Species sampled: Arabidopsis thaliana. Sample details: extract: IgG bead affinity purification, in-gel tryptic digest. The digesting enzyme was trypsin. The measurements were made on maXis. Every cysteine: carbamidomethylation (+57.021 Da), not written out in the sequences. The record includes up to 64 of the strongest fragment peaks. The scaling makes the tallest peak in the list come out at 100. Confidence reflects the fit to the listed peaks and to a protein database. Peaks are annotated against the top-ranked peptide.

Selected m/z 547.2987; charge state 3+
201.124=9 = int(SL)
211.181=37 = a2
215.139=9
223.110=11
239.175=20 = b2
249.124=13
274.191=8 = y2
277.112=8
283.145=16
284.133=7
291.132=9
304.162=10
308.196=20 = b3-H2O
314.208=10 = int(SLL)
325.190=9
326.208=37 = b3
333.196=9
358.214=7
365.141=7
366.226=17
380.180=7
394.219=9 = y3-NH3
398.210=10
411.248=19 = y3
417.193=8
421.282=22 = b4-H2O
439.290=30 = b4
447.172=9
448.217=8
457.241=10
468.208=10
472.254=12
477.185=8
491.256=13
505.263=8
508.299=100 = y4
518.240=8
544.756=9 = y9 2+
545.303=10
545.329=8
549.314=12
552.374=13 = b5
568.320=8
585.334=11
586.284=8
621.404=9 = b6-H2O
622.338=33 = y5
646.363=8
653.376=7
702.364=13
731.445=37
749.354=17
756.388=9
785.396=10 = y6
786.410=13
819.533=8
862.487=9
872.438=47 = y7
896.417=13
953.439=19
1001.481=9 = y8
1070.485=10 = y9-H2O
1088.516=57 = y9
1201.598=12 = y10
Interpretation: (+26.02)-IVSLLSESYNPHVR
Posterior probability: 0.85
Calculated mass: 1638.8730 Da
Precursor error: +0.8 ppm
Backbone bonds with an ion: 11 of 13
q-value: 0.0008
Neutral mass: 1638.874 Da
Order not fixed by the main ion series: I1-V2, V13-R14